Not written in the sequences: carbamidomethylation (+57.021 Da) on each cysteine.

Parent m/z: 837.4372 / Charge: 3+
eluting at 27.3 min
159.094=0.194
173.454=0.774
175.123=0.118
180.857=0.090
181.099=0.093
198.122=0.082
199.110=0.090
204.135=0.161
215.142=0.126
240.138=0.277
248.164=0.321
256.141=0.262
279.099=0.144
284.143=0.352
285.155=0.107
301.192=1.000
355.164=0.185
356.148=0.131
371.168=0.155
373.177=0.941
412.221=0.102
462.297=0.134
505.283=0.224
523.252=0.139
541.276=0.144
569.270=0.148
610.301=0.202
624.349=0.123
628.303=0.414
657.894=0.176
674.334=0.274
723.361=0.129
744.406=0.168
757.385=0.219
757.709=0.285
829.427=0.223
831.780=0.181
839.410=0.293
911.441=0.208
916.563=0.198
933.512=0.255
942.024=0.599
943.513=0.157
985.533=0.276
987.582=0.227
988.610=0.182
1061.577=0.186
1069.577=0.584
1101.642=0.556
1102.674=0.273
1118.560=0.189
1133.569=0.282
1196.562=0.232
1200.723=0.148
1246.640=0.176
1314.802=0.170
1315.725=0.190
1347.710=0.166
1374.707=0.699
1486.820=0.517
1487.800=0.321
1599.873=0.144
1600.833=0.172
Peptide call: KEDPASPWLGDNVNAGRLQTLTK - secure, 99%
Modified residues: none
Chemical formula: C109H176N32O36
Precursor mass error: -1.1 ppm
Matched intensity: 49%
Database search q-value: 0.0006
From protein: Major outer membrane protein (HMPREF0397_1003, D5RCR8)
Measured neutral mass: 2509.290 Da
Order not shown by the fragments: K1-D3, P4-A5, P7-W8, G16-Q19, T20-L21, T22-K23
Fragment annotation:
m/z 248.16: y2
m/z 462.30: y4
m/z 916.56: y8
m/z 987.58: y9
m/z 1101.64: y10
m/z 1200.72: y11
m/z 657.89: y12²⁺
m/z 1486.82: y14
m/z 1599.87: y15
m/z 942.02: y17²⁺
m/z 985.53: y18²⁺
m/z 1069.58: y20²⁺
m/z 373.18: b3
m/z 628.30: b6
m/z 911.44: b8
m/z 541.28: b10²⁺
m/z 1196.56: b11
m/z 933.51: y17-NH3²⁺
m/z 1118.56: y21-NH3²⁺
m/z 240.14: b2-H2O
m/z 355.16: b3-H2O
m/z 356.15: b3-NH3
m/z 523.25: b5-H2O
m/z 610.30: b6-H2O
m/z 831.78: precursor-NH3³⁺
m/z 215.14: int. TL
m/z 284.14: int. PW
m/z 159.09: imm W

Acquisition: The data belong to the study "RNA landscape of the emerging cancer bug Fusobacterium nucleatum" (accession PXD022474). organism=Fusobacterium nucleatum subsp. nucleatum ATCC 23726. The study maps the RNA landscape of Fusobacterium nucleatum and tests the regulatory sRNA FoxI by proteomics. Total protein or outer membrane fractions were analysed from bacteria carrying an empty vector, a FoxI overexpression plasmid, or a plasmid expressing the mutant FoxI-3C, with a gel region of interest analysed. Sample details: strain: ATCC 23726. The protease used was trypsin. The instrument was Orbitrap Fusion, and the fragmentation method was HCD.